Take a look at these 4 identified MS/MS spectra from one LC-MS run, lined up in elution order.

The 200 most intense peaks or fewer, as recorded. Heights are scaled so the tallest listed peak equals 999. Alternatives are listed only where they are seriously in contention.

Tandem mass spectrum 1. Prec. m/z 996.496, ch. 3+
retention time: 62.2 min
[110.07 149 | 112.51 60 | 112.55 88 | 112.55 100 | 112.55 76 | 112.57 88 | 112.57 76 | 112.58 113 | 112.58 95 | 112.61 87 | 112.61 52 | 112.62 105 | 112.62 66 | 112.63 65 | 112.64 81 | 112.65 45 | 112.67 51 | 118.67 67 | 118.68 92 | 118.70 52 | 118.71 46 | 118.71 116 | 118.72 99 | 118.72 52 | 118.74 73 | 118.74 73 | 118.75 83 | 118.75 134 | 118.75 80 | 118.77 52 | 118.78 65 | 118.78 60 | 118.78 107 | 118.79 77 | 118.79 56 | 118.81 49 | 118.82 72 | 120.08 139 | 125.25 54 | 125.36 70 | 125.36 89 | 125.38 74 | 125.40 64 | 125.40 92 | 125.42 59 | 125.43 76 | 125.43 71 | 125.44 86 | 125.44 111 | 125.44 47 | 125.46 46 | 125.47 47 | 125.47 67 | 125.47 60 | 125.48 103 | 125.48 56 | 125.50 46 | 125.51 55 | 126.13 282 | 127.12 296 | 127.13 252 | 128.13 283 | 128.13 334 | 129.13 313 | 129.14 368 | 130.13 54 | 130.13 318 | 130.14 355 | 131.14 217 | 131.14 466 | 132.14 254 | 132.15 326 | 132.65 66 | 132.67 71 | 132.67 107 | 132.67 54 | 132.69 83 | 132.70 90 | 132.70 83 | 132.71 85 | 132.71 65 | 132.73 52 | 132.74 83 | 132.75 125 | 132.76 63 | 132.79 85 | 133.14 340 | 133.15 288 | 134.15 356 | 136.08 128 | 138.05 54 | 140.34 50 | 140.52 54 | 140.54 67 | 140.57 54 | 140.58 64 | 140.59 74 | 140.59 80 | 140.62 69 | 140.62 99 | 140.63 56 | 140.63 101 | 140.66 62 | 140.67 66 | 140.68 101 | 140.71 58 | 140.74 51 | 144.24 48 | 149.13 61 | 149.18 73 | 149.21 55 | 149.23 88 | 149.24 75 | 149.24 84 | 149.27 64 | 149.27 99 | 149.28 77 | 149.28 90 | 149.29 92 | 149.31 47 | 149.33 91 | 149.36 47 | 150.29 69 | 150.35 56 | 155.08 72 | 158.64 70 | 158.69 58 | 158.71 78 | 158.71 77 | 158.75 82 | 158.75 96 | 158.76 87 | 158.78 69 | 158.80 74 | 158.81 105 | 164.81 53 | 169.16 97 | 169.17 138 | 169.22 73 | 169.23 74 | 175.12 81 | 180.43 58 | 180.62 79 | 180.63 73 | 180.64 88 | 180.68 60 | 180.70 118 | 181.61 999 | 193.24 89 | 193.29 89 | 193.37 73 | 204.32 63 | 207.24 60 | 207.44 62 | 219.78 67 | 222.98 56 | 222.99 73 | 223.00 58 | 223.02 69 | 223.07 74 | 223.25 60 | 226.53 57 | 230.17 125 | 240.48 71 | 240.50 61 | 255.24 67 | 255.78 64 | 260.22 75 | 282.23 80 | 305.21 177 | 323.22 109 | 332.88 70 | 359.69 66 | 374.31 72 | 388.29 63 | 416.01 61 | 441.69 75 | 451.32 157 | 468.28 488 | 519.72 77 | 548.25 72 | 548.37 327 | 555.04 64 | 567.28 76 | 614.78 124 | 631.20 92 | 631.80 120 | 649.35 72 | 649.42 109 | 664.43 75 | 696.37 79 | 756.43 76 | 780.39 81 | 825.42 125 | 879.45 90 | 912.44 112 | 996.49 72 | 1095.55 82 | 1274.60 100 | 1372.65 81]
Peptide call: [TMTpro]-YPMESDNSFDLFDSSQAVTPK[TMTpro] picked at isotope +1
Match confidence: very likely, 90%
Peak annotations: y1 = 451.32, y2 = 548.37, y3 = 649.42, b1 = 468.28, b3 = 696.37, b4 = 825.42, b5 = 912.44, Imm-F = 120.08, Imm-Y = 136.08, intact tag = 305.21, reporter ion = 126.13, reporter ion = 127.12, reporter ion = 127.13, reporter ion = 128.13, reporter ion = 128.13, reporter ion = 129.13, reporter ion = 129.14, reporter ion = 130.13, reporter ion = 130.13, reporter ion = 130.14, reporter ion = 131.14, reporter ion = 131.14, reporter ion = 132.14, reporter ion = 132.15, reporter ion = 133.14, reporter ion = 133.15, reporter ion = 134.15

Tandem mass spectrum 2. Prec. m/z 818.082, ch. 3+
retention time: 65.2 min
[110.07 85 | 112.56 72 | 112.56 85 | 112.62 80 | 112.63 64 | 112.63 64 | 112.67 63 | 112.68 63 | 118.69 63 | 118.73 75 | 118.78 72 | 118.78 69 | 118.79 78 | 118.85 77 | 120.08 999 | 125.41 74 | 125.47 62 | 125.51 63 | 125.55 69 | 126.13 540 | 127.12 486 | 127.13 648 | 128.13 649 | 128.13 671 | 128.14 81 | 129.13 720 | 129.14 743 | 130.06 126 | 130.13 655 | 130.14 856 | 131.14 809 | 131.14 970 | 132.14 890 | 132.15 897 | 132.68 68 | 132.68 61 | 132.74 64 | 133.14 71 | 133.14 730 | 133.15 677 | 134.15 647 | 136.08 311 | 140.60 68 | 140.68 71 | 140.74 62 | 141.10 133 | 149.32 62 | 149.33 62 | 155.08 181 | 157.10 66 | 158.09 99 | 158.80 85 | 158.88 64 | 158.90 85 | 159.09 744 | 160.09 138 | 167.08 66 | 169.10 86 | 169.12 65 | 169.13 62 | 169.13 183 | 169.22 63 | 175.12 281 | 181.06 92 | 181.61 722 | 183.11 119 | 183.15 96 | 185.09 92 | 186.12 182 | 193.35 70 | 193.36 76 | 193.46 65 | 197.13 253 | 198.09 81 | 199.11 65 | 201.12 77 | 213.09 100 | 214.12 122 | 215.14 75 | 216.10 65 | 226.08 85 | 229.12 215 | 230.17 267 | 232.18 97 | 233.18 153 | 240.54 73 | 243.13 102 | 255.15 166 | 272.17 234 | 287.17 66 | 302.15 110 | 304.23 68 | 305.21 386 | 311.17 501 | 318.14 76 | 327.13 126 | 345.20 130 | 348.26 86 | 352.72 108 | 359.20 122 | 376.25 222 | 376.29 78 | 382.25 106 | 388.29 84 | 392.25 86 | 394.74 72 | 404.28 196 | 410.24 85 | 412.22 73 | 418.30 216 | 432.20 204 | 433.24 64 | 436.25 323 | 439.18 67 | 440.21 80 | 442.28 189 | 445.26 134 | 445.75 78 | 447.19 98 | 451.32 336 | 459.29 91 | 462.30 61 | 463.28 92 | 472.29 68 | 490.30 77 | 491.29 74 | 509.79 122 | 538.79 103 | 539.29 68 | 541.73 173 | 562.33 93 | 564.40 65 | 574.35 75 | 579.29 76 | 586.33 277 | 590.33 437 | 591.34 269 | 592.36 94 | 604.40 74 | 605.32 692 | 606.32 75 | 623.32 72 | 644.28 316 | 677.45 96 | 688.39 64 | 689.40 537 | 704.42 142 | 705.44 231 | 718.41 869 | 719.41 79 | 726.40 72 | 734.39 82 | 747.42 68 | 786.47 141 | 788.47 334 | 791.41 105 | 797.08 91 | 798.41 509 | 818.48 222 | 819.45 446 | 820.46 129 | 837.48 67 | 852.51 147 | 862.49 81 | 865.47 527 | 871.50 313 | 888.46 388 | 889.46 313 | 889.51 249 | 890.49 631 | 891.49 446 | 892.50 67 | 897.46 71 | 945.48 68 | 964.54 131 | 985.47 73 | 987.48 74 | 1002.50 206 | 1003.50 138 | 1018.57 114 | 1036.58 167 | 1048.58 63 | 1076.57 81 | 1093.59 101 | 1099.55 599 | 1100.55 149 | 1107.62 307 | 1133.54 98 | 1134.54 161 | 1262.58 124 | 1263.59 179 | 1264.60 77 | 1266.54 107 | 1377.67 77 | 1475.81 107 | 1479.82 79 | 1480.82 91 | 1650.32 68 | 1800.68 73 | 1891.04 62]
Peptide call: [TMTpro]-ASQLDAWLEMNPGYEVAPR picked at isotope +1
Match confidence: near certain, 99%
Peak annotations: y1 = 175.12, y2 = 272.17, y4 = 442.28, y6 = 734.39, y7 = 791.41, y8 = 888.46, y9 = 1002.50, y10 = 1133.54, y11 = 1262.58, b1 = 376.25, b2 = 463.28, b3 = 591.34, b4 = 704.42, b6 = 890.49, b7 = 1076.57, y1-NH3 = 158.09, y2-NH3 = 255.15, y9-NH3 = 985.47, a1 = 348.26, a6 = 862.49, a7 = 1048.58, internal-PGY = 318.14, internal-PGYE = 447.19, Imm-Y = 136.08, Imm-W = 159.09, intact tag = 305.21, reporter ion = 126.13, reporter ion = 127.12, reporter ion = 127.13, reporter ion = 128.13, reporter ion = 128.13, reporter ion = 128.14, reporter ion = 129.13, reporter ion = 129.14, reporter ion = 130.13, reporter ion = 130.14, reporter ion = 131.14, reporter ion = 131.14, reporter ion = 132.14, reporter ion = 132.15, reporter ion = 133.14, reporter ion = 133.14, reporter ion = 133.15, reporter ion = 134.15, Imm-W M+1 = 160.09, y8 M+1 = 889.46, b6 M+1 = 891.49, b6 M+2 = 892.50, y9 M+1 = 1003.50, y10 M+1 = 1134.54, y11 M+1 = 1263.59, y11 M+2 = 1264.60

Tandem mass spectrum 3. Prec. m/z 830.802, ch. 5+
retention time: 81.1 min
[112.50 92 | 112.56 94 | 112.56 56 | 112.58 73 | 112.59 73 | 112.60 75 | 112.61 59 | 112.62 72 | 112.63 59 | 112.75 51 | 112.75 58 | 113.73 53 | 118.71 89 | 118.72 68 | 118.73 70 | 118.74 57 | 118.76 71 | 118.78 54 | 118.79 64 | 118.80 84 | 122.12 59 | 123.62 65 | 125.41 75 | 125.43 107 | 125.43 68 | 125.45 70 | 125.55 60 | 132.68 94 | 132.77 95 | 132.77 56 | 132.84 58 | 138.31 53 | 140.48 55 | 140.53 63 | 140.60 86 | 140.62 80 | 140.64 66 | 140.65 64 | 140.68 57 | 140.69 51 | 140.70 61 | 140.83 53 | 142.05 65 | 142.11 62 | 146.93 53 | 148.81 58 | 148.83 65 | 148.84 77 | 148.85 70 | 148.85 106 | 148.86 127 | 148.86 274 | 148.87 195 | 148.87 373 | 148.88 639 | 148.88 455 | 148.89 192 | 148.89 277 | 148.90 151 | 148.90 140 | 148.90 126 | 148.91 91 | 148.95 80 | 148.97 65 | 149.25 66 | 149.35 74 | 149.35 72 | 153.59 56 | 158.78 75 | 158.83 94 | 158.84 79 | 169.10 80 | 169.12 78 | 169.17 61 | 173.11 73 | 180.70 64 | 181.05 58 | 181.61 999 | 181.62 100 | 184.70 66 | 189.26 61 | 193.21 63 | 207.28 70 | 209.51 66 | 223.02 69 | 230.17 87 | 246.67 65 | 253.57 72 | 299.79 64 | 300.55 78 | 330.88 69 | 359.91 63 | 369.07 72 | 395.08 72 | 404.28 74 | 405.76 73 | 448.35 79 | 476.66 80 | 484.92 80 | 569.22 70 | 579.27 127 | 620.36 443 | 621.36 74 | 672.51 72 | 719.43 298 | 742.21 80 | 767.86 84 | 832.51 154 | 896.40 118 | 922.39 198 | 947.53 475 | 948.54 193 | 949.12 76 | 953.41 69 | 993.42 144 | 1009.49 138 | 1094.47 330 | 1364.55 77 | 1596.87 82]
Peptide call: [TMTpro]-VTDVLDPALGPSDEELLASLDENDELTANNDTSSER picked at isotope +1
Match confidence: very likely, 85%
Other candidates: [TMTpro]-VTDVLDPALGPSDEELLASLDEN[Deamidated]DELTANNDTSSER, long shot, 5%
Deamidation and a 13C precursor both add about 1 Da.
Peak annotations (first sequence): y5 = 579.27, y8 = 922.39, y9 = 993.42, y10 = 1094.47, b1 = 404.28, b3 = 620.36, b4 = 719.43, b5 = 832.51, b6 = 947.53, b3 M+1 = 621.36, b6 M+1 = 948.54

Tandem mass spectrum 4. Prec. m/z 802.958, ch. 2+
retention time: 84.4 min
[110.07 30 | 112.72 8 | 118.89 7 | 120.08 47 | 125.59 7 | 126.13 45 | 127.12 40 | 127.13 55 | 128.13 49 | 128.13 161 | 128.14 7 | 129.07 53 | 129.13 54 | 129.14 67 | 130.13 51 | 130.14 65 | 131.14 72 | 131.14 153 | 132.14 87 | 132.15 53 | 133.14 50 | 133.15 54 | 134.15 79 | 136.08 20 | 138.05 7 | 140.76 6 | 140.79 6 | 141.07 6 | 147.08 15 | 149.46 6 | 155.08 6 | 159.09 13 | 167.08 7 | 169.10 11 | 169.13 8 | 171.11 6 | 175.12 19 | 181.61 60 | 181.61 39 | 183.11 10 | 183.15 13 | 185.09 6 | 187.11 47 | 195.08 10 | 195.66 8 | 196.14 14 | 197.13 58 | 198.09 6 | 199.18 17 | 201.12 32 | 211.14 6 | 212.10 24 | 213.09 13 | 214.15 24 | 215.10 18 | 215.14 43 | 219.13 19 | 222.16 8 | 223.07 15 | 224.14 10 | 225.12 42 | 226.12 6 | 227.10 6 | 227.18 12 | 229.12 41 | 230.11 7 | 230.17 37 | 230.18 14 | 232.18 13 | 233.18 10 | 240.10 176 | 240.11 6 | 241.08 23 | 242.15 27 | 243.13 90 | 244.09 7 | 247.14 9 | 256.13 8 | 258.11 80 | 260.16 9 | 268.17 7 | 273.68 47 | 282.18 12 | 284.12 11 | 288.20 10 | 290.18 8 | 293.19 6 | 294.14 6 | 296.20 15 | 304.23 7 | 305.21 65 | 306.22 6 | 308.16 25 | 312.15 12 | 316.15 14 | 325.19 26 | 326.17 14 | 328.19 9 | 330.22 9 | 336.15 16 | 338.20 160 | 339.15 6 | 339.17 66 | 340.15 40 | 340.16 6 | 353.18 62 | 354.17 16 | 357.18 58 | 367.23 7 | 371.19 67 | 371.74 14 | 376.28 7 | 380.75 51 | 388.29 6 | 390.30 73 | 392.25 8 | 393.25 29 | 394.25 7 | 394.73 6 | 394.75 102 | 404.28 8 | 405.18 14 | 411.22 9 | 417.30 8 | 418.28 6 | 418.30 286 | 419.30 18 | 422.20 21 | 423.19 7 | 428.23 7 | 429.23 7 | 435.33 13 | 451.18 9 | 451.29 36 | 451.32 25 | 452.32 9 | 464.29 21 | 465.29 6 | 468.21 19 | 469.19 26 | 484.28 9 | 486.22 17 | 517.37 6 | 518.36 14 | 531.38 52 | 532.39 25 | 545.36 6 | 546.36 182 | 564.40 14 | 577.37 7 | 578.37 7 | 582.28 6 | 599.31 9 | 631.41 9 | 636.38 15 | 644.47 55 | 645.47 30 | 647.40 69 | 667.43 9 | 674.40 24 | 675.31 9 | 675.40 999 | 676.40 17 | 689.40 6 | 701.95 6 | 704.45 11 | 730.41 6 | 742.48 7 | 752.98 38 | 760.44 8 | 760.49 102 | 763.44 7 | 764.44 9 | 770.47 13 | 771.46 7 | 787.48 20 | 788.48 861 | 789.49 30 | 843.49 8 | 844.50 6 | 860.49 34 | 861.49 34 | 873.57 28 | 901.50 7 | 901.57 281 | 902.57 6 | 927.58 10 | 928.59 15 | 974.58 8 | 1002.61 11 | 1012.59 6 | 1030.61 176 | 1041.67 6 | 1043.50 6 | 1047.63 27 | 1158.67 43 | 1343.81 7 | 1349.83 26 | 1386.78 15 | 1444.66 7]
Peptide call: [TMTpro]-IQEIIEQLDVT
Match confidence: near certain, 99%
Peak annotations: y2 = 219.13, b1 = 418.30, b2 = 546.36, b3 = 675.40, b4 = 788.48, b5 = 901.57, b6 = 1030.61, b7 = 1158.67, b9 = 1386.78, y2-H2O = 201.12, y3-H2O = 316.15, y4-H2O = 429.23, b4-H2O = 770.47, b4-NH3 = 771.46, a1 = 390.30, a2 = 518.36, a3 = 647.40, a4 = 760.49, a5 = 873.57, a6 = 1002.61, internal-DV-CO = 187.11, internal-II-CO = 199.18, internal-QL-CO = 214.15, internal-DV = 215.10, internal-EI-CO = 215.14, internal-EI-H2O = 225.12, internal-II = 227.18, internal-LD = 229.12, internal-QE-CO = 230.11, internal-QE-H2O = 240.10, internal-QL = 242.15, internal-EI = 243.13, internal-QE = 258.11, internal-LDV = 328.19, internal-QEI-H2O = 353.18, internal-QLD = 357.18, internal-QEI = 371.19, internal-QEII = 484.28, internal-EQLD = 486.22, intact tag = 305.21, reporter ion = 126.13, reporter ion = 127.12, reporter ion = 127.13, reporter ion = 128.13, reporter ion = 128.13, reporter ion = 128.14, reporter ion = 129.13, reporter ion = 129.14, reporter ion = 130.13, reporter ion = 130.14, reporter ion = 131.14, reporter ion = 131.14, reporter ion = 132.14, reporter ion = 132.15, reporter ion = 133.14, reporter ion = 133.15, reporter ion = 134.15, intact tag M+1 = 306.22, b1 M+1 = 419.30, b3 M+1 = 676.40, b4 M+1 = 789.49, b5 M+1 = 902.57

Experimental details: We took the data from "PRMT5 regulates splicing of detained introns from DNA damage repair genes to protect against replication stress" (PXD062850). Taxon: Homo sapiens. Enzymatic digestion was performed using trypsin. Setup: Orbitrap Eclipse, HCD.